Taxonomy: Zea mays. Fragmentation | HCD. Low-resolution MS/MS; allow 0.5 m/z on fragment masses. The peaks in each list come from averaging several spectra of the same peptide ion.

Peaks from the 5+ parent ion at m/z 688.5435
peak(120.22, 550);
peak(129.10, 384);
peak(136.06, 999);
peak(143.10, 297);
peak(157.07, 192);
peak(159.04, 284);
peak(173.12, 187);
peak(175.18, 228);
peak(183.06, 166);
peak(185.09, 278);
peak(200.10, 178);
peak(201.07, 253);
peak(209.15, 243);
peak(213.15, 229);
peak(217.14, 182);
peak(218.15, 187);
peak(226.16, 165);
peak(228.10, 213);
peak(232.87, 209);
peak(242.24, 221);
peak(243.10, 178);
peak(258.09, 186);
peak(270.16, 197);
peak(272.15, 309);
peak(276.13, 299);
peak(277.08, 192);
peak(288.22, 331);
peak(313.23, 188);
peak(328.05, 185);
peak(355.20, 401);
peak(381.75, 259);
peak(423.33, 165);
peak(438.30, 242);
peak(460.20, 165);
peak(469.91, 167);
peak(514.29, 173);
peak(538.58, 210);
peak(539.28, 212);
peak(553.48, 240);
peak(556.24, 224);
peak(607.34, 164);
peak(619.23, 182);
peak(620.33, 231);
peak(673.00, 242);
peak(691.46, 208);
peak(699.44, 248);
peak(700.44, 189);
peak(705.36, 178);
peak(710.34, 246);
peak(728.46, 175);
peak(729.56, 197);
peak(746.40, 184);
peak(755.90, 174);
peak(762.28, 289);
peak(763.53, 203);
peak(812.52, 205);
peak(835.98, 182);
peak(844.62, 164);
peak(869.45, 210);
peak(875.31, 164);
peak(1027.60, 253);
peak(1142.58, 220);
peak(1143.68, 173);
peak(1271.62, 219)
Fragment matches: 218.15 [y2]; 355.20 [y3]; 539.28 [y5]; 270.16 [y5++]; 699.44 [y6]; 812.52 [y7]; 1027.60 [y9]; 514.29 [y9++]; 1142.58 [y10]; 1271.62 [y11]; 844.62 [y15++]; 276.13 [b2]; 620.33 [b6]; 691.46 [b7]; 762.28 [b8]; 129.10 [y1-H2O]; 200.10 [y2-H2O]; 258.09 [b2-H2O]; 120.22 [Imm-F]; 136.06 [Imm-Y]; 1143.68 [y10 13C]
Peptide: FQSSAVAALQ[Deamidated]EAAEAYLVGLFEDTNLC[Carbamidomethyl]AIHAK
Confidence in the match: 95%
Chemical formula: C153H236N38O50S
Calculated mass: 3437.6813 Da
Share of listed intensity explained: 40%
Stretches of unproven order: F1-Q2, S3-V6, L9-L17, V18-F21, T24-N25, A28-I29, A31-K32